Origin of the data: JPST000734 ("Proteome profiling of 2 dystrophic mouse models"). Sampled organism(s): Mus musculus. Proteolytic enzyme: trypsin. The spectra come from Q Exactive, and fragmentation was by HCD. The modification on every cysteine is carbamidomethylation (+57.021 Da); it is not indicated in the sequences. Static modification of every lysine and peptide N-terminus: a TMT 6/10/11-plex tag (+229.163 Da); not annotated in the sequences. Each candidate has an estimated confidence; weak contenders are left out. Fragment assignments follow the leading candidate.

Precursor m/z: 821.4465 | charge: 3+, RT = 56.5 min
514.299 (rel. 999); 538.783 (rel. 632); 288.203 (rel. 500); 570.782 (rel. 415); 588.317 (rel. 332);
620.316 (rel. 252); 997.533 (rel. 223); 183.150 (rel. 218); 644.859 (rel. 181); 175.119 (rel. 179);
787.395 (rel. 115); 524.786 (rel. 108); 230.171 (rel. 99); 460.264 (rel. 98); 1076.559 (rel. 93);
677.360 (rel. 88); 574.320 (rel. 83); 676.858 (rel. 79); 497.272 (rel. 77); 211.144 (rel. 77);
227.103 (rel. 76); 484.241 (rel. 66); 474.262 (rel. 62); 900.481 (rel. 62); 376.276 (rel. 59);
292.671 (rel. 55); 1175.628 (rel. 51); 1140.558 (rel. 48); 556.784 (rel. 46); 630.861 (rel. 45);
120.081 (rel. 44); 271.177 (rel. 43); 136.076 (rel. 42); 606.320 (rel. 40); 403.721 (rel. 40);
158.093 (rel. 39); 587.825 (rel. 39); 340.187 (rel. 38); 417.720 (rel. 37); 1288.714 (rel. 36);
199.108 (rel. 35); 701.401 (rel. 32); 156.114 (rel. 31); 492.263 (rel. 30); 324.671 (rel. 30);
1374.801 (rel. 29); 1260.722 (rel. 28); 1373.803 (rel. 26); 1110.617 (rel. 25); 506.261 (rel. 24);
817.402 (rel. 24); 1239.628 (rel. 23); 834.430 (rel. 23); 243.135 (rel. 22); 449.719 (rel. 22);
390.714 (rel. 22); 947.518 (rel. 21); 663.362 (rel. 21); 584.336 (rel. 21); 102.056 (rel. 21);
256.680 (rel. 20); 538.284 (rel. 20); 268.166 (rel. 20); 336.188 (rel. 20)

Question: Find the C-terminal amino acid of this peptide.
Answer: R, that is, arginine.

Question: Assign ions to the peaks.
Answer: y4 = 514.30; y2 = 288.20; b7++ = 570.78; b8++ = 620.32; y9 = 997.53; int LP-CO = 183.15; y1 = 175.12; y7 = 787.40; whole tag = 230.17; b7-CH4SO = 1076.56; b9++ isotope = 677.36; b9++ = 676.86; y4-NH3 = 497.27; int LP = 211.14; int PE = 227.10; int PLGTD = 484.24; y8 = 900.48; b8-CH4SO = 1175.63; b7 = 1140.56; y2-NH3 = 271.18; imm(Y) = 136.08; y1-NH3 = 158.09; int PEL = 340.19; b9-CH4SO = 1288.71; int PE-CO = 199.11; b3++ = 324.67; y10 = 1110.62; b6++ = 506.26; b8 = 1239.63; b5-CH4SO = 834.43; int IE = 243.14; b5++ = 449.72; b6-CH4SO = 947.52; b3-CH4SO = 584.34; imm(E) = 102.06; int PLG = 268.17

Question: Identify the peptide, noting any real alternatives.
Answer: M(ox)RDSYIEVLLPLGTDPELR, 0.99

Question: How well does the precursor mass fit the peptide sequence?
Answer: Error in ppm: +3.5 (calculated m/z 821.4436).

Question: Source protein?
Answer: Acyl-coenzyme A thioesterase 9, mitochondrial (Acot9, Q9R0X4), residues 82 to 100.

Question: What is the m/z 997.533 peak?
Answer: Peak m/z 997.533 -> y9: the last 9 residues (PLGTDPELR), charge 1+.

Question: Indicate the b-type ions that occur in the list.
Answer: b3, b5, b6, b7, b8 and b9.